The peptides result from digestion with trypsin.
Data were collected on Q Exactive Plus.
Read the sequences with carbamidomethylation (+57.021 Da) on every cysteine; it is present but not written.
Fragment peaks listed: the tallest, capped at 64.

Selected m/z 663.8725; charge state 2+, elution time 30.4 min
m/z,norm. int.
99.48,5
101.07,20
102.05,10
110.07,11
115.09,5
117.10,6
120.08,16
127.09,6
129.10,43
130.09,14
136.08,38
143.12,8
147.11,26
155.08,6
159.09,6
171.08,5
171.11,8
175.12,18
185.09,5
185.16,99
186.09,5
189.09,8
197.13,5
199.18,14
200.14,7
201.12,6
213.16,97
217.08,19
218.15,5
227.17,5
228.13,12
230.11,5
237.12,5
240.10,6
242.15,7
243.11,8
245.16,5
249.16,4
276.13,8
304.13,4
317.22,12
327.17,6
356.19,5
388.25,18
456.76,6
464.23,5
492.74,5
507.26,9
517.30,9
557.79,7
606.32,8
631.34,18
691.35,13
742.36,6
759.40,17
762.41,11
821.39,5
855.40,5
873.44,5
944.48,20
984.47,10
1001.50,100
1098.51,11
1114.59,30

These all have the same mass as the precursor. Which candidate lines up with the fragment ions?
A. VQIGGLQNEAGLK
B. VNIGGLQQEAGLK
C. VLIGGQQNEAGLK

Candidate C.

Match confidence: 0.99
Explained peaks:
147.11 → y1+
317.22 → y3+
388.25 → y4+
517.30 → y5+
631.34 → y6+
759.40 → y7+
944.48 → y9+
1001.50 → y10+
1114.59 → y11+
557.79 → y11++
213.16 → b2+
129.10 → y1-H2O+
130.09 → y1-NH3+
742.36 → y7-NH3+
464.23 → y9-NH3++
984.47 → y10-NH3+
492.74 → y10-NH3++
185.16 → a2+
143.12 → int IG-CO
171.11 → int IG
186.09 → int GQ
199.18 → int LI-CO
227.17 → int LI
228.13 → int IGG
242.15 → int AGL
243.11 → int QN
356.19 → int IGGQ
101.07 → Q immonium
102.05 → E immonium